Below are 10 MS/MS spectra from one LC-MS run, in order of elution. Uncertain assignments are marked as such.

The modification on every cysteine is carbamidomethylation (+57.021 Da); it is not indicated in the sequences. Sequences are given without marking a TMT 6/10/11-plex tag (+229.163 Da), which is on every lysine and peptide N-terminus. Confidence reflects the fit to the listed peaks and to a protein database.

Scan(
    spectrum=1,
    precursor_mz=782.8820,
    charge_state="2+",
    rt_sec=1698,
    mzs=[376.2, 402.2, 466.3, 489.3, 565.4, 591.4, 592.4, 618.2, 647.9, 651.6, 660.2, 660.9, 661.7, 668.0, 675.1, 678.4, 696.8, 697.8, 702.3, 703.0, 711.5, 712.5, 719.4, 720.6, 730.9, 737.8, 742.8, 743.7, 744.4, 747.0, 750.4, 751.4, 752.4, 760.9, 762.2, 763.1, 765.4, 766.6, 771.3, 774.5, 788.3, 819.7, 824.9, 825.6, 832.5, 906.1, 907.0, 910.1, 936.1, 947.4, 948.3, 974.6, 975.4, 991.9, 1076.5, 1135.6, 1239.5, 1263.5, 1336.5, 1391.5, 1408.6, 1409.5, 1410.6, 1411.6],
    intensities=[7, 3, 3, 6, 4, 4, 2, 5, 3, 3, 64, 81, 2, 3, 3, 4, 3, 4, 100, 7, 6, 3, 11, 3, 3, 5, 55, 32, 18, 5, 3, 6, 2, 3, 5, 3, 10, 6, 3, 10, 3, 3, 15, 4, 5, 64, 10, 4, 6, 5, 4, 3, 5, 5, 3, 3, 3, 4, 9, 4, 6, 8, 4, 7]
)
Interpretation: no confident match
Measured neutral mass: 1563.749 Da

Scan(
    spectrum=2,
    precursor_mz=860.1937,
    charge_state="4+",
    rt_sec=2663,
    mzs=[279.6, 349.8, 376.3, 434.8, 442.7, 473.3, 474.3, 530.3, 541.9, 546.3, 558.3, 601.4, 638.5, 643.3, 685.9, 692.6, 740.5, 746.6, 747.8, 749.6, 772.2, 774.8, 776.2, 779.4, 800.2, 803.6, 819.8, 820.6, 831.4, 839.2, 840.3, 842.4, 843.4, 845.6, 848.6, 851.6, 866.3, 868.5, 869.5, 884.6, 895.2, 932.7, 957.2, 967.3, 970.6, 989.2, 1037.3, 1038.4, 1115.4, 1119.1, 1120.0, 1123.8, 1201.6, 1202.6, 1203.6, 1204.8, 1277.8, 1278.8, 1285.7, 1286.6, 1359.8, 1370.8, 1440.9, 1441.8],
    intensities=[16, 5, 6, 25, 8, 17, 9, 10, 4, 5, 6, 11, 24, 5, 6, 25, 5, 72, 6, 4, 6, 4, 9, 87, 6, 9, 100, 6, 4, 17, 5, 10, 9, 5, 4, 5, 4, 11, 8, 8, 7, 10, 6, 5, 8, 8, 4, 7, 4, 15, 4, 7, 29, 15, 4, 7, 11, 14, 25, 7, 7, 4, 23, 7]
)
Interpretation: not identified
Measured neutral mass: 3436.746 Da

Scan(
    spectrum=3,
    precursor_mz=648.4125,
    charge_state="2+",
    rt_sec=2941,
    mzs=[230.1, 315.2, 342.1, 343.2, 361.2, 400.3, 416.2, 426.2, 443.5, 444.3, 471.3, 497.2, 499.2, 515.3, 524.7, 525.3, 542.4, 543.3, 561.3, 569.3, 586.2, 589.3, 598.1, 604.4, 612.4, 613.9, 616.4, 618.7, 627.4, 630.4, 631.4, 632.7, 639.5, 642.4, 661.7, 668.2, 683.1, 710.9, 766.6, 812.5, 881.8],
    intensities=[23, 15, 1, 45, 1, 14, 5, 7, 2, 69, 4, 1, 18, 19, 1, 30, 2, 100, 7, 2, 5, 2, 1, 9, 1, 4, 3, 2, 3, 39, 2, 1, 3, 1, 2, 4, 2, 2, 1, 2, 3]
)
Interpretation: no peptide assigned
Measured neutral mass: 1294.810 Da

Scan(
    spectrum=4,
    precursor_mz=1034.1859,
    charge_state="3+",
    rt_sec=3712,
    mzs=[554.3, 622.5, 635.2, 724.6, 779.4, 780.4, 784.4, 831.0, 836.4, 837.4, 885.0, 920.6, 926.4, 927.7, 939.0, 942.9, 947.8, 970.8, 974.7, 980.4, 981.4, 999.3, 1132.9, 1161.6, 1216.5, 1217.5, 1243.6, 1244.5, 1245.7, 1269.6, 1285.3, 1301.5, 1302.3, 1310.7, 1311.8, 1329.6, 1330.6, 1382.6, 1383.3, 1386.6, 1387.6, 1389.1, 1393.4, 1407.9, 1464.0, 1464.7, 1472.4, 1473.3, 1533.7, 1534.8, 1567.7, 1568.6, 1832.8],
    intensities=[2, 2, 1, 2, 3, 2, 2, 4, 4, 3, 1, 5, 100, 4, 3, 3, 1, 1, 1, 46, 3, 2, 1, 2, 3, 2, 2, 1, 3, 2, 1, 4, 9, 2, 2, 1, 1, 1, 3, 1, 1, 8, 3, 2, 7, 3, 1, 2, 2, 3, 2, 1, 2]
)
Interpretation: unknown
Measured neutral mass: 3099.536 Da

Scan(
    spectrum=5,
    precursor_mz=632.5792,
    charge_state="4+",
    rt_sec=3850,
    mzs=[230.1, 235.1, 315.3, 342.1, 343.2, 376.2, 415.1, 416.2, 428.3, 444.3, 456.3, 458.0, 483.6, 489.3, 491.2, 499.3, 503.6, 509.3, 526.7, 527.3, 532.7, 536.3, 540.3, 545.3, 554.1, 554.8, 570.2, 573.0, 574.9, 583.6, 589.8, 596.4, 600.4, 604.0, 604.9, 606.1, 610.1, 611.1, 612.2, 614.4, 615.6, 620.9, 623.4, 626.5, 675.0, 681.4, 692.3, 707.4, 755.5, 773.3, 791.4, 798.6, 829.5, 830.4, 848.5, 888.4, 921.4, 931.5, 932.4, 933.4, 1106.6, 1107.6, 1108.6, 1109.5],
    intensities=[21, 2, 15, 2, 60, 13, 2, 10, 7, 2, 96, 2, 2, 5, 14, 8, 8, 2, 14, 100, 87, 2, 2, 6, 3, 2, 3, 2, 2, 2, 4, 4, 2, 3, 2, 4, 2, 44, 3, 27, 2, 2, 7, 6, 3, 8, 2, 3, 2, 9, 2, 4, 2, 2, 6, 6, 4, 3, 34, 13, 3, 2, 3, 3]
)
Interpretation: IMQNTDPHSQEYVEHLK
Estimated confidence: highly likely, 85%
Alternative assignments: other (less likely, 15%)
Mass error: -2.6 ppm | Intensity explained: 50% | Measured neutral mass: 2526.288 Da | Order not shown by the fragments: M2-D6, P7-H8, S9-V13
Peaks accounted for:
* 315.3 = a1
* 343.2 = b1
* 376.2 = y1
* 456.3 = b2-H2O
* 489.3 = y2
* 526.7 = y11-H2O^3
* 532.7 = y11^3
* 626.5 = y3
* 681.4 = y9^2
* 755.5 = y4
* 798.6 = y11^2
* 932.4 = b6
* 933.4 = b6 iso1

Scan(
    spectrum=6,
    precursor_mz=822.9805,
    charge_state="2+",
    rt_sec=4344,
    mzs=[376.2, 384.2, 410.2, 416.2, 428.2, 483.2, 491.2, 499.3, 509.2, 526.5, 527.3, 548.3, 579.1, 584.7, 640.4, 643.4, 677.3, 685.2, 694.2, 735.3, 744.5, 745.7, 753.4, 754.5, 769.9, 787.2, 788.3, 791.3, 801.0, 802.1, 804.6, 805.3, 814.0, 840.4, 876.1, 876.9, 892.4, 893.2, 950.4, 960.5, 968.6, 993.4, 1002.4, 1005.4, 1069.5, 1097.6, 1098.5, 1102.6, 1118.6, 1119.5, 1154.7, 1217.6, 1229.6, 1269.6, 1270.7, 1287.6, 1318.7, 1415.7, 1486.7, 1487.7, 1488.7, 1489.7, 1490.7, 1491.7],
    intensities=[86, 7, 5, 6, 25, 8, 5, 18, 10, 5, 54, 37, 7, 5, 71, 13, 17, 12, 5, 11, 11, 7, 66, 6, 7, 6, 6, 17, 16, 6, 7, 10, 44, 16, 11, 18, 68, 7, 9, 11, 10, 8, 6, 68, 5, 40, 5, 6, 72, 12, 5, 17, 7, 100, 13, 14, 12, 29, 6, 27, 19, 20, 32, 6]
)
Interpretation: no peptide assigned
Measured neutral mass: 1643.946 Da

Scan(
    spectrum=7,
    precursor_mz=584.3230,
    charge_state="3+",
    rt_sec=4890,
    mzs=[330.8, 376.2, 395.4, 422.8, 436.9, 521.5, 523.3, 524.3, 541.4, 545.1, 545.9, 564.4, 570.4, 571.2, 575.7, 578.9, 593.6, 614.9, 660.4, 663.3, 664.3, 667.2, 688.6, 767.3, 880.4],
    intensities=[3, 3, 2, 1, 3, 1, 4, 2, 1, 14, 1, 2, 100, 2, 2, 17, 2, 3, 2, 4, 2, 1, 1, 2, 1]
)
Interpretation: unassigned
Measured neutral mass: 1749.947 Da

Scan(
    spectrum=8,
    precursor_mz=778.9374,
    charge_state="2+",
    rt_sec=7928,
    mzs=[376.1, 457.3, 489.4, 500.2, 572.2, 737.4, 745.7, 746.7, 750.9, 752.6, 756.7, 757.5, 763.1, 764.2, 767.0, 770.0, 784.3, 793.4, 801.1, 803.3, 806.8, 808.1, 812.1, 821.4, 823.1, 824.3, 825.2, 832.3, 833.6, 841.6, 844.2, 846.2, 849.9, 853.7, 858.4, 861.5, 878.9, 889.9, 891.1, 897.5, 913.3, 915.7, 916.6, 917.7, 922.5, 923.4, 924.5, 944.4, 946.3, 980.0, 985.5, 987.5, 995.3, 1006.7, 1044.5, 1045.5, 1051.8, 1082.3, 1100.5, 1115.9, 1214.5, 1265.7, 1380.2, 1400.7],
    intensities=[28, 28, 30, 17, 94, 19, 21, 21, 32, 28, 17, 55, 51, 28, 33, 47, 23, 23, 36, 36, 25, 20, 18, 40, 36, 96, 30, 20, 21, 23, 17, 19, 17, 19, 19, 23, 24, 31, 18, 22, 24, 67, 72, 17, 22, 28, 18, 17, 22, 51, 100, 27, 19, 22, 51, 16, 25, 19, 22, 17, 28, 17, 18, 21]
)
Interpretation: INDVICLPVER
Estimated confidence: about even, 55%
Alternative assignments: other (about even, 45%)
Measured neutral mass: 1555.860 Da
Peaks accounted for:
* 457.3 = b2
* 500.2 = y4
* 572.2 = b3
* 770.0 = prec-H2O^2
* 784.3 = b5
* 944.4 = b6
* 985.5 = y8
* 1100.5 = y9
* 1214.5 = y10

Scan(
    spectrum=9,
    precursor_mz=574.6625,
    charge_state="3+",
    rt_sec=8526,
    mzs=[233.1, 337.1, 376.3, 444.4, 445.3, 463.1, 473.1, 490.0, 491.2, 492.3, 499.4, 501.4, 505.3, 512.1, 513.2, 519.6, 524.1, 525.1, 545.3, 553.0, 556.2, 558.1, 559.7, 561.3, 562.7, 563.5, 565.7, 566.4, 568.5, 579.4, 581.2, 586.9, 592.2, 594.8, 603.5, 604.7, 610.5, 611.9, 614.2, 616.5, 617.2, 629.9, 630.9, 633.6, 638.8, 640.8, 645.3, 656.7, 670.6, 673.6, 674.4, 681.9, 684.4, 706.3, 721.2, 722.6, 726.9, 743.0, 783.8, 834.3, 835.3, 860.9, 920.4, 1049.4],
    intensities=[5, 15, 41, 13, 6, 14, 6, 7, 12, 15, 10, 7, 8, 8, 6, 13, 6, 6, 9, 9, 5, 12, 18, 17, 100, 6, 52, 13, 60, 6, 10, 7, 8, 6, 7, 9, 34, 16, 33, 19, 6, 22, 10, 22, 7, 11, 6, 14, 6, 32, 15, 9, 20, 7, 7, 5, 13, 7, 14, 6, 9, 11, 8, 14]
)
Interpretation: no confident match
Measured neutral mass: 1720.966 Da

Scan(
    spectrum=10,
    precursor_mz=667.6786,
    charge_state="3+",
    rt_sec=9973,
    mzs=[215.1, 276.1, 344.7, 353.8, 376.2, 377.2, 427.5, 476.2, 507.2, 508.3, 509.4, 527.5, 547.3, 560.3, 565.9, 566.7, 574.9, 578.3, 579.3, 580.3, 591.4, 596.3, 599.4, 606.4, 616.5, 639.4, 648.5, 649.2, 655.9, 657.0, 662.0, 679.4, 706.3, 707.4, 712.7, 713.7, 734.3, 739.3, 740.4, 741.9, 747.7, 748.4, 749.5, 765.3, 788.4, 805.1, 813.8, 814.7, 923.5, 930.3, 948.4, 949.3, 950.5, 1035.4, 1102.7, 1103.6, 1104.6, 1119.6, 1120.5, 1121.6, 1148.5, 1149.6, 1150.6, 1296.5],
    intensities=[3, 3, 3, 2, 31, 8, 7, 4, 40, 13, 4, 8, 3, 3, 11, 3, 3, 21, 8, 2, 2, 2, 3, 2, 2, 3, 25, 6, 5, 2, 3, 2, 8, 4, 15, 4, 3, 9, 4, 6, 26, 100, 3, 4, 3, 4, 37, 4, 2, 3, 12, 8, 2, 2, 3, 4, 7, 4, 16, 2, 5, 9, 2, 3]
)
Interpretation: unidentified
Measured neutral mass: 2000.014 Da

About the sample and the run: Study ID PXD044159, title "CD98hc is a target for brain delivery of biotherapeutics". The sample is from Homo sapiens. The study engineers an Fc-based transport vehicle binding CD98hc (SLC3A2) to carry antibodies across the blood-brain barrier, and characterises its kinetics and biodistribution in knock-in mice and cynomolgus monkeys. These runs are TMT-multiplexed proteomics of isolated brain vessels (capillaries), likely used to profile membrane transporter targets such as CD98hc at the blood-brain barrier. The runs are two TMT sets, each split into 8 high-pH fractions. Brain capillaries lysed in DDM buffer, sonicated, reduced/alkylated, TCA-precipitated, LysC/trypsin digested, TMT 10-plex labelled, pooled, high-pH reversed-phase fractionated into 8 fractions; LC-MS2/MS3 on Orbitrap Fusion. Digested with trypsin. Note that the data were acquired on Orbitrap Fusion with CID fragmentation. Low-resolution MS/MS; allow 0.5 m/z on fragment masses.